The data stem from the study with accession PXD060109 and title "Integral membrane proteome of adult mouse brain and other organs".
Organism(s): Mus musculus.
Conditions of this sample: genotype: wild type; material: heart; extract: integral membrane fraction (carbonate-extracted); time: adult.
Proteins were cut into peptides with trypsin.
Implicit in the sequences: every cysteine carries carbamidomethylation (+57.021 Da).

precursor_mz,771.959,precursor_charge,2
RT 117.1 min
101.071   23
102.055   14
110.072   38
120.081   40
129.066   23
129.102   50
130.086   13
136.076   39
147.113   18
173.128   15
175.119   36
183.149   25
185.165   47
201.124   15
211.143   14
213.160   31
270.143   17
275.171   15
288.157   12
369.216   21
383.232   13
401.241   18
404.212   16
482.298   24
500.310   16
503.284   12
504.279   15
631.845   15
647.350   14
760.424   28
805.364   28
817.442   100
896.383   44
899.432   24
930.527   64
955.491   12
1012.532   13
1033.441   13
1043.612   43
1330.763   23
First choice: IVSSLLLGGSLVEGAK, probability 0.99
Formula: C69H123N17O22
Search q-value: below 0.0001
Protein match: Ryanodine receptor 2 (Ryr2, E9Q401)
Protein positions: 4307-4322
Assigned peaks: 147.113 is y1; 275.171 is y3; 404.212 is y4; 503.284 is y5; 760.424 is y8; 817.442 is y9; 930.527 is y10; 1043.612 is y11; 1330.763 is y14; 213.160 is b2; 500.310 is b5; 129.102 is y1-H2O; 130.086 is y1-NH3; 201.124 is y2-NH3; 369.216 is b4-H2O; 482.298 is b5-H2O; 185.165 is a2; 101.071 is int. GA-CO; 129.066 is int. GA; 270.143 is int. SSL-H2O; 288.157 is int. SSL; 401.241 is int. SSLL; 102.055 is immonium E